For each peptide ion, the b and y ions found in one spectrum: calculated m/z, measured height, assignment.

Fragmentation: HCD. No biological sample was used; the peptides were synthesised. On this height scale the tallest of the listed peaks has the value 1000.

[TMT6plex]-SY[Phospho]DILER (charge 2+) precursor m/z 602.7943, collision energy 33
-----
pk 175.119 1000 <y1>,
pk 304.162 210 <y2>,
pk 317.202 50 <b1>,
pk 417.246 100 <y3>,
pk 530.330 550 <y4>,
pk 560.232 30 <b2>,
pk 645.357 20 <y5>,
pk 675.259 710 <b3>,
pk 788.343 350 <b4>,
pk 888.386 20 <y6>,
pk 901.427 310 <b5>,
pk 1030.470 380 <b6>
-----

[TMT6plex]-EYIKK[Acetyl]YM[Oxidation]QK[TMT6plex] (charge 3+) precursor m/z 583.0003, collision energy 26
-----
pk 252.671 20 <y2++>,
pk 326.189 330 <y3++>,
pk 376.276 690 <y1>,
pk 382.231 20 <b4++>,
pk 407.720 380 <y4++>,
pk 467.284 440 <b5++>,
pk 492.773 210 <y5++>,
pk 504.334 940 <y2>,
pk 548.816 200 <b6++>,
pk 622.333 100 <b7++>,
pk 651.370 1000 <y3>,
pk 686.363 20 <b8++>,
pk 763.455 330 <b4>,
pk 814.433 430 <y4>,
pk 933.561 120 <b5>,
pk 984.539 80 <y5>,
pk 1096.624 60 <b6>
-----

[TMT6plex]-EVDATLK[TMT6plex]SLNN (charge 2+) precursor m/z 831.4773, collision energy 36
-----
pk 247.104 30 <y2>,
pk 359.213 660 <b1>,
pk 458.281 260 <b2>,
pk 573.308 1000 <b3>,
pk 608.371 410 <b7++>,
pk 644.345 200 <b4>,
pk 651.887 380 <b8++>,
pk 708.429 300 <b9++>,
pk 745.393 350 <b5>,
pk 765.451 610 <b10++>,
pk 804.478 240 <y5>,
pk 858.477 190 <b6>,
pk 917.562 80 <y6>,
pk 1018.609 50 <y7>,
pk 1089.646 160 <y8>,
pk 1204.673 80 <y9>,
pk 1303.742 70 <y10>
-----

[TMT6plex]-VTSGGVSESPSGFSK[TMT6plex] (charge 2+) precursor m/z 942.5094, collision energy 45
-----
pk 329.239 1000 <b1>,
pk 376.276 390 <y1>,
pk 430.286 420 <b2>,
pk 463.308 370 <y2>,
pk 517.318 210 <b3>,
pk 574.340 260 <b4>,
pk 610.376 100 <y3>,
pk 631.361 580 <b5>,
pk 667.398 130 <y4>,
pk 730.430 190 <b6>,
pk 754.430 60 <y5>,
pk 817.462 130 <b7>,
pk 851.482 180 <y6>,
pk 938.514 60 <y7>,
pk 946.504 100 <b8>,
pk 1033.536 40 <b9>,
pk 1154.589 20 <y9>
-----

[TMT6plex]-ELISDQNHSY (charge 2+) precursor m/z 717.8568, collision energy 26
-----
pk 269.113 50 <y2>,
pk 359.213 100 <b1>,
pk 406.172 220 <y3>,
pk 472.297 110 <b2>,
pk 520.215 60 <y4>,
pk 583.804 780 <b8++>,
pk 585.381 210 <b3>,
pk 627.320 900 <b9++>,
pk 648.274 110 <y5>,
pk 672.413 100 <b4>,
pk 763.301 30 <y6>,
pk 787.440 580 <b5>,
pk 850.333 70 <y7>,
pk 915.498 320 <b6>,
pk 1029.541 1000 <b7>,
pk 1076.501 40 <y9>,
pk 1166.600 20 <b8>
-----

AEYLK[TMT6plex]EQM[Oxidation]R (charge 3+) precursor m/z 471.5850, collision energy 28
-----
pk 175.119 80 <y1>,
pk 201.087 270 <b2>,
pk 322.154 40 <y2>,
pk 364.150 110 <b3>,
pk 417.750 20 <b5++>,
pk 468.760 500 <y5++>,
pk 477.234 20 <b4>,
pk 525.302 390 <y6++>,
pk 579.255 150 <y4>,
pk 606.834 1000 <y7++>,
pk 671.355 80 <y8++>
-----

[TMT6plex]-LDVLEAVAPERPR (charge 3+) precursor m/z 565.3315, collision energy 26
-----
pk 175.119 110 <y1>,
pk 214.640 540 <y3++>,
pk 272.172 170 <y2>,
pk 327.688 340 <y5++>,
pk 343.254 90 <b1>,
pk 363.206 360 <y6++>,
pk 412.741 140 <y7++>,
pk 448.259 970 <y8++>,
pk 458.281 340 <b2>,
pk 557.350 190 <b3>,
pk 618.857 310 <y11++>,
pk 654.368 1000 <y5>,
pk 670.434 240 <b4>,
pk 676.370 150 <y12++>,
pk 711.911 230 <b11++>,
pk 725.405 420 <y6>,
pk 799.476 690 <b5>,
pk 824.474 120 <y7>,
pk 870.513 770 <b6>,
pk 969.582 240 <b7>,
pk 1040.619 150 <b8>,
pk 1266.714 130 <b10>
-----